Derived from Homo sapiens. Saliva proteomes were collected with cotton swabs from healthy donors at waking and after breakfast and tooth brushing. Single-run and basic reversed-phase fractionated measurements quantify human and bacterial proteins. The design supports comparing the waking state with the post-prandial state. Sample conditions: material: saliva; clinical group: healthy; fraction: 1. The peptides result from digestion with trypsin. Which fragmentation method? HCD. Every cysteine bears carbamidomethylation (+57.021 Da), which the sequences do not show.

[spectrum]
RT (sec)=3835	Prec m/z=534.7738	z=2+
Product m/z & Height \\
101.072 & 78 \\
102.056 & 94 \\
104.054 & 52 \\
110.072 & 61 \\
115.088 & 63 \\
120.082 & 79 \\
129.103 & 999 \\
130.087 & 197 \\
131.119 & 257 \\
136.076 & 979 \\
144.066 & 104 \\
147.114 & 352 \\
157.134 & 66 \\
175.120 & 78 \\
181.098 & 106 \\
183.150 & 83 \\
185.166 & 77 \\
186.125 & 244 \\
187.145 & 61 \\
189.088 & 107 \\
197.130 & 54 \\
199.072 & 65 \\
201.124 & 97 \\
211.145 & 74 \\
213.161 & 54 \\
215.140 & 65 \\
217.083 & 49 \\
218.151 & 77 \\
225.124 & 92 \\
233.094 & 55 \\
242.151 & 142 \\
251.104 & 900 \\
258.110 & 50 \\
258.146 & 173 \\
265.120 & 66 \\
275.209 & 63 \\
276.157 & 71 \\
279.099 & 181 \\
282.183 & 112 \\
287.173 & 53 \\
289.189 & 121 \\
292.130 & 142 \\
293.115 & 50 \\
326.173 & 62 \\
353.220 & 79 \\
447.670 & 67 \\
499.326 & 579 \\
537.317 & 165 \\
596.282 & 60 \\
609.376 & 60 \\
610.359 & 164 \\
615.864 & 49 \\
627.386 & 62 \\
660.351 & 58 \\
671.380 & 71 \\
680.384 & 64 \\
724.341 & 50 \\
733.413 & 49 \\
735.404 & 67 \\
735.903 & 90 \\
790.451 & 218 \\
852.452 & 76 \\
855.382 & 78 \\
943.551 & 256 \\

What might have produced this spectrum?
1. DYYQPLAAK | 99%

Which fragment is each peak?
129.103	y1-H2O
136.076	immonium Y
251.104	a2
499.326	y5
147.114	y1
790.451	y7
130.087	y1-NH3
279.099	b2
610.359	y6-NH3
292.130	YQ internal
289.189	y3
282.183	PLA internal
201.124	y2-NH3
183.150	PL-CO internal
353.220	PLAA internal
101.072	immonium Q
218.151	y2
211.145	PL internal
627.386	y6

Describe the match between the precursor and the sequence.
Theoretical m/z 534.7717; mass error +4.0 ppm.

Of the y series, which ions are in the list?
y1, y2, y3, y5, y6 and y7.